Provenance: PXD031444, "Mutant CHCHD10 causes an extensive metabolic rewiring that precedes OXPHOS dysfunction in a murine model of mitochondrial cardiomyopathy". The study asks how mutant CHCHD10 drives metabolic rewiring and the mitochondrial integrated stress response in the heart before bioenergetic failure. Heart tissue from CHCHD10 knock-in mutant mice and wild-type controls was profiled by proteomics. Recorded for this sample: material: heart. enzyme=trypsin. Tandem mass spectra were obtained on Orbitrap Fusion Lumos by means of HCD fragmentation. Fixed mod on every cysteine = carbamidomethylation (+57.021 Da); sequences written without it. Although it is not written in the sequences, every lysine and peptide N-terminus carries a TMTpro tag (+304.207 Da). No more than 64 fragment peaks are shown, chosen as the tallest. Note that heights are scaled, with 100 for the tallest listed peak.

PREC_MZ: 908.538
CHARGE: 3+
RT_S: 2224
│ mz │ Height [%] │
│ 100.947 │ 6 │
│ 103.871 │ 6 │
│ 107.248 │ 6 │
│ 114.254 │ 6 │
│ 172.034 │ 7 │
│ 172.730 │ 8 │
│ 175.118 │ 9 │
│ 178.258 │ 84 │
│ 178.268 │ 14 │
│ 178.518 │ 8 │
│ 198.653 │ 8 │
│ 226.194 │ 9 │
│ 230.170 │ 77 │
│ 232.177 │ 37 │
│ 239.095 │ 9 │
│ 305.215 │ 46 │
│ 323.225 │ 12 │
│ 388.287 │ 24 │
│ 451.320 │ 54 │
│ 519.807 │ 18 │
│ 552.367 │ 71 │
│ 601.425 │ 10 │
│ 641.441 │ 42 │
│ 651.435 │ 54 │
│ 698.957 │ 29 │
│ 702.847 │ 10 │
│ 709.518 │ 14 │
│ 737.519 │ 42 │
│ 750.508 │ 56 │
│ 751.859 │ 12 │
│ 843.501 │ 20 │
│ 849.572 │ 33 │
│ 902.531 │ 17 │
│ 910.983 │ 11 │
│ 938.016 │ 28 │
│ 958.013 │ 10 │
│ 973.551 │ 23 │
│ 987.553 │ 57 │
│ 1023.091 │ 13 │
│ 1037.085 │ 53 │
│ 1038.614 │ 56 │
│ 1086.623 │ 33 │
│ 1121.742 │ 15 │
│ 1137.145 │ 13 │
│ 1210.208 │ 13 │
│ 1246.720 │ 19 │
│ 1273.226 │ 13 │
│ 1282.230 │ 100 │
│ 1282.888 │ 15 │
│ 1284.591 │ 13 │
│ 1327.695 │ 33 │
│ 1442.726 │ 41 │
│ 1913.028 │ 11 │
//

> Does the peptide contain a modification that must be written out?
Negative.

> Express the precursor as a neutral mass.
Using (m/z − 1.00728) × 3, the mass is 2722.592 Da.

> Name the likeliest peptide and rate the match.
KGEDSSDDKVVVTK (0.99)

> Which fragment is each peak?
305.215 is cleaved tag | 451.320 is y1 | 519.807 is b4++ | 552.367 is y2 | 641.441 is y6++ | 651.435 is y3 | 698.957 is y7++ | 709.518 is a1 | 737.519 is b1 | 750.508 is y4 | 843.501 is y10++ | 849.572 is y5 | 902.531 is parent-H2O+++ | 938.016 is b9++ | 987.553 is b10++ | 1037.085 is b11++ | 1038.614 is b4 | 1086.623 is b12++ | 1137.145 is b13++ | 1327.695 is b7 | 1442.726 is b8 | 1913.028 is y12-NH3

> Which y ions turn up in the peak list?
y1, y2, y3, y4, y5, y6, y7 and y10.

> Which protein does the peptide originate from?
Neurofilament medium polypeptide (Nefm, P08553), residues 775 to 788.